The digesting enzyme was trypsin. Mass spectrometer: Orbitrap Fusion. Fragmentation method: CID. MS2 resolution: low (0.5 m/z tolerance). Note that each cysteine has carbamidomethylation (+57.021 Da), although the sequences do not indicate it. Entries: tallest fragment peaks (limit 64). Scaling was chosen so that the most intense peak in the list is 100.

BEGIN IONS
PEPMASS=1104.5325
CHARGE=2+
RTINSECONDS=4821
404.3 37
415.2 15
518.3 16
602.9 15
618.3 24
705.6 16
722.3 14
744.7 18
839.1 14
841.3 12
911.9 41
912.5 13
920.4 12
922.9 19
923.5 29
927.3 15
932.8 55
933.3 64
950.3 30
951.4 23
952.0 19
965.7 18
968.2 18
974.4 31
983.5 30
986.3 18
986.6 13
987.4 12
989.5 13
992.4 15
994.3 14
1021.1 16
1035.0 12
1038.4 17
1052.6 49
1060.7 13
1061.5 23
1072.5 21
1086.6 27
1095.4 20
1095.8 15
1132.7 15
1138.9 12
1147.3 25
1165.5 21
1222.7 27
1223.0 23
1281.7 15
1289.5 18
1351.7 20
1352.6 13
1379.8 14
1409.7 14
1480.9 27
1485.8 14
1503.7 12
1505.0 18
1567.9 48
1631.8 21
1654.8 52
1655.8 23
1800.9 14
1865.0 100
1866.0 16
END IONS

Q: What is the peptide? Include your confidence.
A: NQTPISSEEGLEM(+15.99)ASTISAVK - 99%

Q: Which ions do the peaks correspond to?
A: y_4 (404.3) | y_7 (705.6) | y_9 (923.5) | y_18^2 (933.3) | y_19^2 (983.5) | b_9 (986.6) | y_10 (1052.6) | parent-H2O^2 (1095.4) | y_11 (1165.5) | y_12 (1222.7) | y_13 (1351.7) | y_13 isotope (1352.6) | y_14 (1480.9) | b_14-H2O (1485.8) | b_14 (1503.7) | y_15 (1567.9) | y_16 (1654.8) | y_16 isotope (1655.8) | y_18 (1865.0) | y_18 isotope (1866.0)